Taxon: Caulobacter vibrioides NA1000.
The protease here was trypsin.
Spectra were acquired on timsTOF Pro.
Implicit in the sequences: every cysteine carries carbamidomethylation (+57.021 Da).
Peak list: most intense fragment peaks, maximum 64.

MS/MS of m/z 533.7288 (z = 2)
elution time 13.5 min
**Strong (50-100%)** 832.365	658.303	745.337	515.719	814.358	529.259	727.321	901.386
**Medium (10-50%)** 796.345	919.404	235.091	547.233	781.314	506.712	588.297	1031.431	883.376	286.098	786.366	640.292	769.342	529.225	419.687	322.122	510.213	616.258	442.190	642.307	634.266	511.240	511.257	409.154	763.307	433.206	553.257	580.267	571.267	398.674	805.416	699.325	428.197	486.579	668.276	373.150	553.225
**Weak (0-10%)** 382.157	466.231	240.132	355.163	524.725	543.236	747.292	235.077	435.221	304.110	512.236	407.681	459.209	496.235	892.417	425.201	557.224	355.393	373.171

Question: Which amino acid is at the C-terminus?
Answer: Glutamate, written E.

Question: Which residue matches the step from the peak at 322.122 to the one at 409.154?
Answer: A difference of 87.032 is observed; it matches serine (S), residue mass 87.032.

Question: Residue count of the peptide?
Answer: It contains 10 residues.

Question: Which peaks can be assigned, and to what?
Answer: 235.091 y2 | 322.122 y3 | 409.154 y4 | 781.314 y7 | 529.259 b5 | 658.303 b6 | 745.337 b7 | 373.171 b7^2 | 832.365 b8 | 919.404 b9 | 304.110 y3-H2O | 763.307 y7-H2O | 382.157 y7-H2O^2 | 511.257 b5-H2O | 512.236 b5-NH3 | 640.292 b6-H2O | 727.321 b7-H2O | 814.358 b8-H2O | 407.681 b8-H2O^2 | 901.386 b9-H2O | 524.725 precursor-H2O^2

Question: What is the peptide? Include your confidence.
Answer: DGLKDESSSE (99%)

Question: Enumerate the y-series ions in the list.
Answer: y2, y3, y4 and y7.

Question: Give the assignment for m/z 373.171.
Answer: You are looking at b7^2 at m/z 373.171, which corresponds to the first 7 residues (DGLKDES), charge 2+.